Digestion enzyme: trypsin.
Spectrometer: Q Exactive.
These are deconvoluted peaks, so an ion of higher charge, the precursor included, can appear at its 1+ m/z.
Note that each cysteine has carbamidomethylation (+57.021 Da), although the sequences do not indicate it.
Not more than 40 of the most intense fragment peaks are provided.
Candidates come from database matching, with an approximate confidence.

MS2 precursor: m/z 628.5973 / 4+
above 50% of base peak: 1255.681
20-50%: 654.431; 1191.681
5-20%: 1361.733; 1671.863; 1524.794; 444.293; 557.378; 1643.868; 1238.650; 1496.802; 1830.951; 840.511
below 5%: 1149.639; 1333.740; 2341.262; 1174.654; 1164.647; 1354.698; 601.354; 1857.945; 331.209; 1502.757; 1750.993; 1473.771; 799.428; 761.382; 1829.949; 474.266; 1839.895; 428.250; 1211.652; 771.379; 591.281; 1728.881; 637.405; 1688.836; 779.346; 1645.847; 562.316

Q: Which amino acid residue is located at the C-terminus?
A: Arginine (R)

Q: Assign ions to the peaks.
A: 331.209 y3, 444.293 y4, 557.378 y5, 654.431 y6, 840.511 y7, 1750.993 y14, 2341.262 y19, 428.250 b4, 761.382 b7, 1361.733 b12, 1524.794 b13, 1671.863 b14, 1857.945 b15, 637.405 y6-NH3, 1333.740 a12, 1496.802 a13, 1643.868 a14, 1829.949 a15, 601.354 internal-PIRPH

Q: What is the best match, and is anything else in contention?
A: AVKEEGFPIRPHYFWPLLVGR (99%)

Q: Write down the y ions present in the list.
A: y3, y4, y5, y6, y7, y14 and y19.

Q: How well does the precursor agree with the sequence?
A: The calculated m/z equals 628.5969; accordingly, the error equals +0.6 ppm.

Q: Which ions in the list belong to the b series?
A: b4, b7, b12, b13, b14 and b15.